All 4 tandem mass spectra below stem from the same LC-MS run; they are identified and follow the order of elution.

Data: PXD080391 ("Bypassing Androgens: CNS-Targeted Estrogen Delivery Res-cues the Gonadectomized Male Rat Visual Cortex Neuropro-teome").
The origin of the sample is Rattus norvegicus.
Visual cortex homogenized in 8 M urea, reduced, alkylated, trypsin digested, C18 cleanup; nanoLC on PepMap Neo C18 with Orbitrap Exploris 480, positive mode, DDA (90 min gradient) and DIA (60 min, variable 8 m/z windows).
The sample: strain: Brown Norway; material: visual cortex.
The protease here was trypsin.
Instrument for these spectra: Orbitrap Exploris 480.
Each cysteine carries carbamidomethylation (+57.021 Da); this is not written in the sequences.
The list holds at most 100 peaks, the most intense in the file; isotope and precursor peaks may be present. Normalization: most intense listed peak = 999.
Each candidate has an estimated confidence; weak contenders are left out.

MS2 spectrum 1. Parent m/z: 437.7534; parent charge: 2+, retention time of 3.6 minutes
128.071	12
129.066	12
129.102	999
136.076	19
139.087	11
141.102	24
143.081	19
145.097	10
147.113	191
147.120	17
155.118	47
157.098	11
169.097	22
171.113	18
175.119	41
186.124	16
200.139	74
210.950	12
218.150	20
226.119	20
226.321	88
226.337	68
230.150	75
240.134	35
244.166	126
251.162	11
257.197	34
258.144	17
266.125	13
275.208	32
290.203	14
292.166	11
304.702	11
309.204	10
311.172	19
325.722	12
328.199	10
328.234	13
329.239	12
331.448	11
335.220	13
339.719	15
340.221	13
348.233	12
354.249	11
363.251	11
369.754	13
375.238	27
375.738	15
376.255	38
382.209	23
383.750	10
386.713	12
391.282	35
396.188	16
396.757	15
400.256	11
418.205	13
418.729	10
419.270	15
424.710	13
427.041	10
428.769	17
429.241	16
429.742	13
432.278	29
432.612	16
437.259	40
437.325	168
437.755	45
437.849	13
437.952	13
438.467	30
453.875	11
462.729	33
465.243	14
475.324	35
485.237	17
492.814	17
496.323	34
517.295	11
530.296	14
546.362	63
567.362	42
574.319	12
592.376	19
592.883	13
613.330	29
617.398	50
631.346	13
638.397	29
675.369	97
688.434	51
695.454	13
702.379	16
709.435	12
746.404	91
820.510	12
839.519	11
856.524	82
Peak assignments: 147.113 (y1), 244.166 (y2), 517.295 (y5), 574.319 (y6), 675.369 (y7), 746.404 (y8), 200.139 (b2), 530.296 (b6), 631.346 (b7), 129.102 (y1-H2O), 613.330 (b7-H2O), 429.241 (precursor-NH3(2+)), 437.755 (precursor(2+)), 429.742 (precursor-NH3(2+) 13C)
Rank 1: KATGTATPK
Certainty: high
Alternatives: nothing close
Calculated monoisotopic mass: 873.4920 Da
Explained intensity: 45%
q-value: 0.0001

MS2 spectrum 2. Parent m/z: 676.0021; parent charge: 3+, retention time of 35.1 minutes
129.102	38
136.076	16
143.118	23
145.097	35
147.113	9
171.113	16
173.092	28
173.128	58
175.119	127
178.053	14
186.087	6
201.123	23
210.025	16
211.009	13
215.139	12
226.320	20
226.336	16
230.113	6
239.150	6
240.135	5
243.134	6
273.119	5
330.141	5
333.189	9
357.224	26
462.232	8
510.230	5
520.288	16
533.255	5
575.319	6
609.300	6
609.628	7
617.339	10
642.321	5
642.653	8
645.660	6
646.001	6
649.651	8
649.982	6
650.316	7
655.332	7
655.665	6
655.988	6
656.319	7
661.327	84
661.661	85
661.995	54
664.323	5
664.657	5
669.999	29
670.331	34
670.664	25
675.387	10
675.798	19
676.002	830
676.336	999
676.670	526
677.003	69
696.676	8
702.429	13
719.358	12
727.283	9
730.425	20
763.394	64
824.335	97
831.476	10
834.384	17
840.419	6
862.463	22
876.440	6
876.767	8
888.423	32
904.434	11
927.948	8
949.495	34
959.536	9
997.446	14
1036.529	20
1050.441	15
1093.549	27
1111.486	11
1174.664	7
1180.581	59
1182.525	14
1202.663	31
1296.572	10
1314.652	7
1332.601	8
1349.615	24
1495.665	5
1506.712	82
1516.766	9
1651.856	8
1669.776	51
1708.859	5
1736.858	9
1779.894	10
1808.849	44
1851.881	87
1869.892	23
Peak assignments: 175.119 (y1), 510.230 (y4), 727.283 (y6), 824.335 (y7), 1296.572 (y11), 1506.712 (y13), 1669.776 (y14), 609.300 (y15(3+)), 642.321 (y16(3+)), 201.123 (b2), 357.224 (b3), 520.288 (b4), 617.339 (b5), 730.425 (b6), 831.476 (b7), 959.536 (b8), 1202.663 (b10), 1516.766 (b13), 840.419 (b14(2+)), 1736.858 (b15), 1851.881 (b16), 273.119 (y2-NH3), 330.141 (y3-NH3), 1050.441 (y9-NH3), 1808.849 (y15-NH3), 904.434 (y15-H2O(2+)), 173.128 (a2), 702.429 (a6), 1174.664 (a10), 1708.859 (a15), 669.999 (precursor-H2O(3+)), 676.002 (precursor(3+)), 215.139 (internal IT), 230.113 (internal TQ), 136.076 (immonium Y), 642.653 (y16(3+) 13C), 670.331 (precursor-H2O(3+) 13C), 670.664 (precursor-H2O(3+) 13C2), 676.336 (precursor(3+) 13C), 676.670 (precursor(3+) 13C2), 677.003 (precursor(3+) 13C3)
Rank 1: TVRYPITQSRPGCYGDR
Certainty: high
Alternatives: nothing close
Calculated monoisotopic mass: 2024.9850 Da
Explained intensity: 76%
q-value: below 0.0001
Looks chimeric with: TASGSSVTSLEGTR, charge 2, m/z 676.84; its peaks: 173.092 (b2), 333.189 (y3), 462.232 (y4), 763.394 (y7), 862.463 (y8), 949.495 (y9), 1036.529 (y10), 1093.549 (y11), 1180.581 (y12)

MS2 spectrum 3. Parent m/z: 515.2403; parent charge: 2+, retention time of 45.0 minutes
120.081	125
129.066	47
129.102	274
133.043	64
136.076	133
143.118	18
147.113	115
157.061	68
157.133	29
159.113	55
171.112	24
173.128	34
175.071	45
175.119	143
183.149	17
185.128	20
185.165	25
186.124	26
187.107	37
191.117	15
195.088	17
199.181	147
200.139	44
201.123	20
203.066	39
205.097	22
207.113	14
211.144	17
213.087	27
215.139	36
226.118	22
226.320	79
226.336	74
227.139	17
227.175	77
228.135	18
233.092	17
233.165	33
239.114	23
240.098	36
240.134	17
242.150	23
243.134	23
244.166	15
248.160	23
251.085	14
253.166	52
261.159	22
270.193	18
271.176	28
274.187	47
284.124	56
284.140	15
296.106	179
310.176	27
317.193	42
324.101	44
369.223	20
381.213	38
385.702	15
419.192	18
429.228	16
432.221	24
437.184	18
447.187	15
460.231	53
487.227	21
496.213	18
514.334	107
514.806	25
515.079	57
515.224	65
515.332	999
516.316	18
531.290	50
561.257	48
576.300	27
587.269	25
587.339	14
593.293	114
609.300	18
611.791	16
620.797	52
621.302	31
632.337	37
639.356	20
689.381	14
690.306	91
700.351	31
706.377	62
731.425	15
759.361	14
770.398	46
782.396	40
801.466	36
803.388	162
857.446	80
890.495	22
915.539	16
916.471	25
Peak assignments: 147.113 (y1), 310.176 (y2), 381.213 (y3), 593.293 (y5), 706.377 (y6), 324.101 (b2), 437.184 (b3), 129.102 (y1-H2O), 133.043 (a1), 296.106 (a2), 136.076 (immonium Y)
Rank 1: CYLPDAYK
Certainty: high
Alternatives: nothing close
Calculated monoisotopic mass: 1028.4637 Da
Explained intensity: 20%
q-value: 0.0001

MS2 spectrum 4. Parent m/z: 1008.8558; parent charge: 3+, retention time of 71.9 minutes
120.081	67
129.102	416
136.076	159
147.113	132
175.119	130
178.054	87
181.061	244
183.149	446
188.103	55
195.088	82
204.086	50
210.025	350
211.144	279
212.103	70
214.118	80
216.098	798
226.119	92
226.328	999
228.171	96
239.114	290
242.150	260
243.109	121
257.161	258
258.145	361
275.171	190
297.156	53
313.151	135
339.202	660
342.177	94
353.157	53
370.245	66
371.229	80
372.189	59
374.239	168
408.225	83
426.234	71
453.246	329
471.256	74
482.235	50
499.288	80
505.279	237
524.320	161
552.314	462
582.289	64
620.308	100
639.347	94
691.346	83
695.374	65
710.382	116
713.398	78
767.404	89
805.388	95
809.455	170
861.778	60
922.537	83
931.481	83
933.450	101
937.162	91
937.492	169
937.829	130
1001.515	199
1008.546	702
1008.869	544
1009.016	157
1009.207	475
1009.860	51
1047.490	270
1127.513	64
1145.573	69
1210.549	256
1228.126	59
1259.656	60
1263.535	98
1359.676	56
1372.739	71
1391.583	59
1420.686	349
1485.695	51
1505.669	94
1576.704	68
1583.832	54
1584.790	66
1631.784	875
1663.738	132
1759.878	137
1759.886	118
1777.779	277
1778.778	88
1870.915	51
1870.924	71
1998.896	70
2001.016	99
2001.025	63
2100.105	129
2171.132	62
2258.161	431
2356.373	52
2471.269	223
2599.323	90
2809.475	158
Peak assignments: 147.113 (y1), 275.171 (y2), 374.239 (y3), 505.279 (y4), 620.308 (y5), 691.346 (y6), 805.388 (y7), 933.450 (y8), 1047.490 (y9), 1210.549 (y10), 1420.686 (y12), 1631.784 (y14), 1759.878 (y15), 2001.025 (y17), 2100.105 (y18), 2171.132 (y19), 2258.161 (y20), 2471.269 (y22), 2599.323 (y23), 2809.475 (y25), 937.162 (y25(3+)), 216.098 (b2), 313.151 (b3), 426.234 (b4), 767.404 (b7), 129.102 (y1-H2O), 257.161 (y2-H2O), 258.145 (y2-NH3), 1870.915 (y16-NH3), 408.225 (b4-H2O), 188.103 (a2), 339.202 (internal QPL), 342.177 (internal QNV), 370.245 (internal LQK), 371.229 (internal SAVL), 372.189 (internal NVSA), 453.246 (internal PLQN), 552.314 (internal PLQNV), 639.347 (internal PLQNVS), 136.076 (immonium Y), 937.492 (y25(3+) 13C), 937.829 (y25(3+) 13C2)
Rank 1: SQPLQNVSAVLQKPNPLYNQNADMVQK
Certainty: high
Alternatives: nothing close
Calculated monoisotopic mass: 3023.5499 Da
Explained intensity: 50%
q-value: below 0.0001